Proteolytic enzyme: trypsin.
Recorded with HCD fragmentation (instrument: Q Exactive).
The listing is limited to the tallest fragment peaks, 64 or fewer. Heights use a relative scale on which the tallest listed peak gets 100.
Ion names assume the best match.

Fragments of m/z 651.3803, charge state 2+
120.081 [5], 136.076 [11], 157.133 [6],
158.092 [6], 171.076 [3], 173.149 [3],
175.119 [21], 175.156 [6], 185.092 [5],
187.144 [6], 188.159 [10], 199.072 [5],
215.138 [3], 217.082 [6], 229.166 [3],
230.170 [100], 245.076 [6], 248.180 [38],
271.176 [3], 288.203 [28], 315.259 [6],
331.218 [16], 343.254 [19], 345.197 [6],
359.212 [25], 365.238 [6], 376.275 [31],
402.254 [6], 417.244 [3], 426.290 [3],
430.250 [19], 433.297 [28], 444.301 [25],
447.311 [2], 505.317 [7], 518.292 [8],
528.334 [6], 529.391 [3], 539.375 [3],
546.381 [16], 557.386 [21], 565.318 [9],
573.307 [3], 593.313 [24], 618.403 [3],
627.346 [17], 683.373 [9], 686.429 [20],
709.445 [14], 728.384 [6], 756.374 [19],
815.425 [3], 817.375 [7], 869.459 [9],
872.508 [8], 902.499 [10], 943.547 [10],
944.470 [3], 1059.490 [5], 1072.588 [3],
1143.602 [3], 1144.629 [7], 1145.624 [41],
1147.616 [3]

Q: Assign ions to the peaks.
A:
- 376.275: y_1 +K(tmt)
- 433.297: y_2 +G
- 546.381: y_3 +L
- 709.445: y_4 +Y
- 872.508: y_5 +Y
- 943.547: y_6 +A
- 359.212: b_1 +(tmt)-E
- 430.250: b_2 +A
- 593.313: b_3 +Y
- 756.374: b_4 +Y
- 869.459: b_5 +L
- 331.218: a_1
- 402.254: a_2
- 565.318: a_3
- 728.384: a_4
- 136.076: immonium Y
- 230.170: tag ion

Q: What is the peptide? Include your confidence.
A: (tmt)-EAYYLGK(tmt), 0.99

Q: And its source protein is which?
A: Protein bicaudal D homolog 1 (BICD1, Q96G01), residues 102 to 108.

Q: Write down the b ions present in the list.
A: b1, b2, b3, b4 and b5.

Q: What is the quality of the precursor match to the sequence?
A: Error +2.1 ppm vs. calculated m/z 651.3789.